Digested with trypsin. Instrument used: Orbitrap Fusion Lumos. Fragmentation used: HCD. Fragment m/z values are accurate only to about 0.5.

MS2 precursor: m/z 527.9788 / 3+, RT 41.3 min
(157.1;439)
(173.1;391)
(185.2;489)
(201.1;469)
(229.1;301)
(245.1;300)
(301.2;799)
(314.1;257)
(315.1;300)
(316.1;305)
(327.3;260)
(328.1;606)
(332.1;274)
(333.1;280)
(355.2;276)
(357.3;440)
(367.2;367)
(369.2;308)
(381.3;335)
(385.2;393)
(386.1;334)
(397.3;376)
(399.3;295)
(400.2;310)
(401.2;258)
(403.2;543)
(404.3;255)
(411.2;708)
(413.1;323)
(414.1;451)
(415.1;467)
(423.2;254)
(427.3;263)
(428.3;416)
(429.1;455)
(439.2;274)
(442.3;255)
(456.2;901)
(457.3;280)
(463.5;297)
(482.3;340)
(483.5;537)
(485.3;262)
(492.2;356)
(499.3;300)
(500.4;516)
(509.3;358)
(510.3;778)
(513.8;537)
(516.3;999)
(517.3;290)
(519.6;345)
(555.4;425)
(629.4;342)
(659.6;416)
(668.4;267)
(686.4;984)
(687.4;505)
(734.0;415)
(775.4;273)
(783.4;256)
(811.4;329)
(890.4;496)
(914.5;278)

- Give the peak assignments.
  a2 157.1, b2 185.2, b3 314.1, y3 332.1, b4-H2O 367.2, b4 385.2, y8 2+ 400.2, y4 403.2, b5 456.2, b5 isotope 457.3, y5-NH3 499.3, y5 516.3, y5 isotope 517.3, b6 555.4, y6 629.4, b7 668.4, y7 686.4, y7 isotope 687.4, b8 783.4, y9 914.5

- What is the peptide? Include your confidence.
  ALEAAVIDLGIIAGQK, 0.99

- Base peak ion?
  The signal at m/z 516.3 corresponds to y5, namely the last 5 residues (IAGQK), charge 1+.

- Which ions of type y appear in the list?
  y3, y4, y5, y6, y7, y8 and y9.

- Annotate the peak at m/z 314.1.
  The ion b3 accounts for m/z 314.1: the first 3 residues (ALE), charge 1+.

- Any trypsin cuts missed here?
  None were missed.